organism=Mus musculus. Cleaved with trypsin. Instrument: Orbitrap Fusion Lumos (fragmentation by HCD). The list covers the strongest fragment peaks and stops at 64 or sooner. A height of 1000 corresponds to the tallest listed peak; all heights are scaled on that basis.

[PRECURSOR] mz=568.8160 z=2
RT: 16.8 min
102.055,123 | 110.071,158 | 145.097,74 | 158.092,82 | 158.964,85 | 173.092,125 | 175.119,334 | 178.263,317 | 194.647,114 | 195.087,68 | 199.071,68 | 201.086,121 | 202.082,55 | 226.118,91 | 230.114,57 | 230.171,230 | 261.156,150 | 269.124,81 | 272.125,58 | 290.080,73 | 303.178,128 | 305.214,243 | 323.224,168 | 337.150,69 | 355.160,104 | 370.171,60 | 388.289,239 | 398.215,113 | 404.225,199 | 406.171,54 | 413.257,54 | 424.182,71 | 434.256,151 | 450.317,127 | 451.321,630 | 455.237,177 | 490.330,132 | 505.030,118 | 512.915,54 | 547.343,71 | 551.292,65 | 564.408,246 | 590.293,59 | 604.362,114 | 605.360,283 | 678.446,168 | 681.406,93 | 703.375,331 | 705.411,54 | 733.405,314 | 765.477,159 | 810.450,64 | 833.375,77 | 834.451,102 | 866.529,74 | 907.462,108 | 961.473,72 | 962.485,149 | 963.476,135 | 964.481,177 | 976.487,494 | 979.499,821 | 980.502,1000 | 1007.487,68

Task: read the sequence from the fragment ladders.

For precursor m/z 568.8160 and charge 2+: neutral mass 1135.617 Da.

y ions, from the C-terminus, starting at water plus a proton (19.018):
y1 175.119: +156.101 = R
y2 303.178: +128.059 = Q
y3 404.225: +101.047 = T
y? 590.293: +186.068 = a gap, perhaps W, or A + D, or E + G
y? 703.375: +113.082 = L/I
From the final y ion to the whole peptide (MH+): 433.25 = E with the terminal +304.21

b ions, from the N-terminus, starting at a proton (1.007):
b1 434.256: +433.249 = E with the terminal +304.21
b2 547.343: +113.087 = L/I
b3 604.362: +57.019 = G
b4 733.405: +129.043 = E
b5 834.451: +101.046 = T
(MH+ - H2O) less the final b ion: 284.16 = a gap, perhaps Q + R

The assignment is [+304.2071]-ELGETQR, and calculation gives its mass as 1135.616 Da. Caveat: nothing in these steps tells L from I.

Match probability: 99%
Peak assignments: {"y1": 175.119, "y2": 303.178, "y3": 404.225, "y5": 590.293, "y6": 703.375, "b1": 434.256, "b2": 547.343, "b3": 604.362, "b4": 733.405, "b5": 834.451, "y1-NH3": 158.092, "a4": 705.411, "Imm-E": 102.055, "whole tag": 305.214}